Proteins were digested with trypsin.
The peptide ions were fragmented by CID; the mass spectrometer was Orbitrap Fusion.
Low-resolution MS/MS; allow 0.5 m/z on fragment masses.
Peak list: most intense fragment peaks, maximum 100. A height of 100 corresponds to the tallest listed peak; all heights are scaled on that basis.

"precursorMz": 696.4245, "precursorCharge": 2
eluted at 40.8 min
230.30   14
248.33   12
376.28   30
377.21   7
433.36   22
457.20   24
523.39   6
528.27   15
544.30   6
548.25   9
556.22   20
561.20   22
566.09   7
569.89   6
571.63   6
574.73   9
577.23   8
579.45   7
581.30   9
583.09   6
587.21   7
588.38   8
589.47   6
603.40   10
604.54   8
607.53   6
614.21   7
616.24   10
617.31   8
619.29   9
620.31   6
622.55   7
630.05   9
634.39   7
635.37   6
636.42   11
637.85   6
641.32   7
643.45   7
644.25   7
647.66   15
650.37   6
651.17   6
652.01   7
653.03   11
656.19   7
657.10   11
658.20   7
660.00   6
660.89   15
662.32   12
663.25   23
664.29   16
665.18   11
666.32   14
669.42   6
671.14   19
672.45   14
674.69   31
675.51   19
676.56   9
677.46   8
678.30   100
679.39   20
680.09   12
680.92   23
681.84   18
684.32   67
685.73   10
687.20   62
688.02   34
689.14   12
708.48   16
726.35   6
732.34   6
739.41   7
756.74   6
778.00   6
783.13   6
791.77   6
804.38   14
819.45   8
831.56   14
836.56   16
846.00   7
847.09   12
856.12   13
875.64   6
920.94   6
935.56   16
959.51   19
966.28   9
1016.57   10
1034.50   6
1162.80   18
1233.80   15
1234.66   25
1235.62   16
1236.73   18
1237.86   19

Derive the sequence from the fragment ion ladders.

With a charge of 2+, the precursor at m/z 696.4245 amounts to 1390.834 Da as a neutral molecule.

y ladder (C-terminus first), start = water + proton (19.018):
y1 376.28: +357.26 = K(+229.16)
y2 433.36: +57.08 = G
y3 561.20: +127.84 = Q
y4 708.48: +147.28 = F
y5 836.56: +128.08 = Q
y6 935.56: +99.00 = V
Last y ion to whole peptide (MH+): 456.28 = a gap, perhaps A + R, or L/I + N, or Q + V, after taking off the terminal +229.16

Starting from a proton (1.007), the b series reads from the N-terminus:
b2 457.20: +456.19 = a gap, perhaps A + R, or L/I + N, or Q + V, after taking off the terminal +229.16
b3 556.22: +99.02 = V
b4 684.32: +128.10 = Q
b5 831.56: +147.24 = F
b6 959.51: +127.95 = Q
b7 1016.57: +57.06 = G
From the final b ion to the full peptide (MH+, water subtracted): 357.26 = K(+229.16)

That gives [456.19]VQFQGK(+229.16); these steps do not settle the rest.

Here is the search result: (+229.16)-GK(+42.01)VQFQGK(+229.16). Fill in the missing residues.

The gap of 456.19 is (+229.16)-GK(+42.01), calculated 456.290.
The peptide's calculated mass is 1390.834 Da.

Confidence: 99%
Identified fragments:
- 376.28: y1
- 433.36: y2
- 561.20: y3
- 708.48: y4
- 836.56: y5
- 935.56: y6
- 457.20: b2
- 556.22: b3
- 684.32: b4
- 831.56: b5
- 959.51: b6
- 1016.57: b7
- 544.30: y3-NH3
- 819.45: y5-NH3
- 666.32: b4-H2O
- 528.27: a3
- 687.20: precursor-H2O(2+)
- 377.21: y1+i